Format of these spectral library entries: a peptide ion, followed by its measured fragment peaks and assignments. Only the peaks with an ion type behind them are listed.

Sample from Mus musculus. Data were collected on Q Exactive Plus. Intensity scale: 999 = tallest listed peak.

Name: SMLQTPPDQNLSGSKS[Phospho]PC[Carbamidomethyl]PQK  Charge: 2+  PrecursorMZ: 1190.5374
191.084 73 a_2
212.102 69 internal QT-H2O
213.086 36 internal PD
219.079 230 b_2
226.118 73 internal PQ
230.113 110 internal QT
242.149 176 internal LQ
310.139 94 internal PPD
325.186 58 internal LQT-H2O
332.163 167 b_3
343.197 110 internal LQT
354.212 44 y_3-H2O
372.223 461 y_3
411.187 30 internal TPPD
438.197 53 internal PPDQ
460.221 133 b_4
532.254 41 y_4
533.274 40 a_5
543.259 175 b_5-H2O
544.248 78 b_5-NH3
552.239 50 internal PPDQN
561.269 300 b_5
629.307 539 y_5
640.310 51 b_6-H2O
658.321 29 b_6
665.324 67 internal PPDQNL
698.328 252 y_6-H3PO4
796.303 92 y_6
826.422 39 y_7-H3PO4
861.417 849 y_16-H3PO4²⁺
901.400 131 y_16-H2O²⁺
910.405 999 y_16²⁺
911.938 145 y_17-H3PO4²⁺
924.397 32 y_7
951.922 35 y_17-H2O²⁺
960.929 169 y_17²⁺
970.474 49 y_9-H3PO4
998.461 45 b_9
1011.426 39 y_8
1016.446 73 y_18-NH3²⁺
1032.513 32 y_19-H3PO4²⁺
1057.505 82 y_10-H3PO4
1068.456 90 y_9
1081.501 51 y_19²⁺
1141.548 460 precursor-H3PO4²⁺
1155.484 127 y_10
1170.594 36 y_11-H3PO4
1181.534 128 precursor-H2O²⁺
1182.030 213 precursor-NH3²⁺
1225.588 45 b_11
1268.570 56 y_11
1284.633 42 y_12-H3PO4
1382.608 63 y_12
1412.693 53 y_13-H3PO4
1493.644 99 y_13-NH3
1510.676 44 y_13
1527.719 31 y_14-H3PO4
1584.759 30 b_15
1624.777 98 y_15-H3PO4
1653.787 88 b_16-H3PO4
1721.826 545 y_16-H3PO4
1801.795 73 y_16-H2O
1819.802 433 y_16
1822.873 65 y_17-H3PO4
1920.855 55 y_17
2008.852 31 b_18
How sure: 0.99

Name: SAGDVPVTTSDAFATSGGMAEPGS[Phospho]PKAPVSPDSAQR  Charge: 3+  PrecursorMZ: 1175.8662
244.092 48 internal AGD
272.123 45 internal GDV
280.164 37 internal PVT-H2O
298.175 132 internal PVT
313.113 267 b_4-H2O
331.124 999 b_4
343.161 52 internal AGDV
381.213 42 internal PVSP
399.223 45 internal PVTT
402.197 501 a_5
412.181 260 b_5-H2O
430.192 600 b_5
461.246 321 y_4
509.237 61 b_6-H2O
527.244 96 b_6
547.227 44 internal PGS[Phospho]PK
583.273 37 internal PVSPDS
601.282 134 internal PVTTSD
626.314 102 b_7
626.836 179 y_12²⁺
673.325 181 y_6
727.359 43 b_8
738.384 195 y_15-H3PO4²⁺
760.355 161 y_7
787.370 431 y_15²⁺
810.400 40 b_9-H2O
828.410 44 b_9
842.884 48 y_16-H2O²⁺
887.416 53 y_17²⁺
956.478 581 y_9
960.966 39 y_20-H3PO4²⁺
981.440 67 y_19²⁺
1004.474 72 y_21-H3PO4²⁺
1009.956 115 y_20²⁺
1012.465 48 b_11-H2O
1027.508 306 y_10
1053.466 137 y_21²⁺
1055.000 128 y_22-H3PO4²⁺
1090.520 115 y_23-H3PO4²⁺
1103.994 208 y_22²⁺
1130.515 37 y_23-H2O²⁺
1139.510 264 y_23²⁺
1164.049 59 y_24-H3PO4²⁺
1164.559 127 y_24-H3PO4²⁺ isotope
1199.571 119 y_25-H3PO4²⁺
1213.052 139 y_24²⁺
1248.568 237 b_13
1252.665 556 y_12
1257.086 69 y_26-H3PO4²⁺
1300.604 138 y_27-H3PO4²⁺
1306.074 125 y_26²⁺
1349.595 208 y_27²⁺
1351.122 153 y_28-H3PO4²⁺
1400.124 200 y_28²⁺
1401.642 244 y_13-H2O
1441.625 50 y_29-H2O²⁺
1450.647 293 y_29²⁺
1475.758 211 y_15-H3PO4
1499.714 863 y_31-H3PO4²⁺
1539.700 56 y_31-H2O²⁺
1540.202 156 y_31-NH3²⁺
1548.702 824 y_31²⁺
1573.735 353 y_15
2105.914 38 y_21
How sure: 0.99